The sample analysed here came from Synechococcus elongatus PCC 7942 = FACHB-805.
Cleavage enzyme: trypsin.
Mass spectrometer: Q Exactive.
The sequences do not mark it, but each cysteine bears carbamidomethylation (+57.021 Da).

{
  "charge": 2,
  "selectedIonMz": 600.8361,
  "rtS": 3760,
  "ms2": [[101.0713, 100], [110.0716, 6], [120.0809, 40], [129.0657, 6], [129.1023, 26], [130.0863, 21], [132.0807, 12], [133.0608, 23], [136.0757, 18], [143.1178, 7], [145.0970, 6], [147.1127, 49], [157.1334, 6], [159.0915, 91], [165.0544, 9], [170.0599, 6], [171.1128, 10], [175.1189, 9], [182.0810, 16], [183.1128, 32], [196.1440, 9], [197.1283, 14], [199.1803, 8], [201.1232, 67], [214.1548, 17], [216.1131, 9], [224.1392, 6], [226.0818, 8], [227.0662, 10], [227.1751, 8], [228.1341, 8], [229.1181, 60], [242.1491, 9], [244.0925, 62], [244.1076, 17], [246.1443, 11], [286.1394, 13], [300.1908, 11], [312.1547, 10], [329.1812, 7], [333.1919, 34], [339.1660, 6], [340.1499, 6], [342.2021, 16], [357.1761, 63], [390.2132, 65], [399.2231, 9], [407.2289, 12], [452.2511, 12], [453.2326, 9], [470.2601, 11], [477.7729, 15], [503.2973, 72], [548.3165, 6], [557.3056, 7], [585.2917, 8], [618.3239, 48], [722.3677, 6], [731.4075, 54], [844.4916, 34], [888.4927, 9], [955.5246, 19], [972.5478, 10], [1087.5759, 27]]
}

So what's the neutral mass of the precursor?
1199.658 Da, where the mass equals 2 times (m/z − 1.00728).

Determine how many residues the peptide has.
10 amino acid residues.

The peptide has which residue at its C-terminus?
Lysine, i.e. K.

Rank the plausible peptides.
IDQLLDLGWK (0.99)

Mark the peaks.
101.0713 [imm Q] | 159.0915 [imm W] | 503.2973 [y4+] | 201.1232 [a2+] | 390.2132 [y3+] | 357.1761 [b3+] | 244.0925 [int DQ] | 229.1181 [b2+] | 731.4075 [y6+] | 147.1127 [y1+] | 618.3239 [y5+] | 844.4916 [y7+] | 333.1919 [y2+] | 1087.5759 [y9+] | 129.1023 [y1-H2O+] | 130.0863 [y1-NH3+] | 955.5246 [y8-NH3+] | 214.1548 [int QL-CO] | 244.1076 [int GW] | 342.2021 [int LLD] | 477.7729 [y8-H2O++] | 286.1394 [int DLG] | 452.2511 [b4-H2O+] | 470.2601 [b4+] | 972.5478 [y8+] | 171.1128 [int LG] | 399.2231 [int LDLG] | 216.1131 [int GW-CO] | 242.1491 [int QL] | 453.2326 [b4-NH3+] | 199.1803 [int LL-CO] | 227.1751 [int LL] | 143.1178 [int LG-CO] | 329.1812 [a3+] | 339.1660 [b3-H2O+] | 340.1499 [b3-NH3+]

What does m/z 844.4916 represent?
The peak at m/z 844.4916 is y7+: the last 7 residues (LLDLGWK), charge 1+.

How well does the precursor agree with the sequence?
Calculated m/z 600.8348 implies an error of +2.2 ppm.

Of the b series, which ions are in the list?
b2, b3 and b4.